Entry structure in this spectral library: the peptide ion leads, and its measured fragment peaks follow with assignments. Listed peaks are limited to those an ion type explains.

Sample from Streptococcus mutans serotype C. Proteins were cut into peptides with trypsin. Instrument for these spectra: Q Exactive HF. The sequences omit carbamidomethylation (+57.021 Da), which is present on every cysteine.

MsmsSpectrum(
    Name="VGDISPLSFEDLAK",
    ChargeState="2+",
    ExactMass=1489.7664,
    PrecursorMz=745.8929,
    ions={120.081: (522, "imm(F)"), 129.102: (316, "a2"), 147.113: (169, "y1"), 157.097: (143, "b2"), 183.149: (155, "int PL-CO"), 200.140: (67, "y2-H2O"), 201.123: (429, "y2-NH3"), 211.145: (76, "int PL"), 229.119: (148, "int DI"), 272.123: (770, "b3"), 472.243: (73, "b5"), 722.372: (77, "y6"), 809.398: (348, "y7"), 922.489: (64, "y8"), 1019.539: (1000, "y9"), 1106.569: (448, "y10")}
)
Assignment confidence: near certain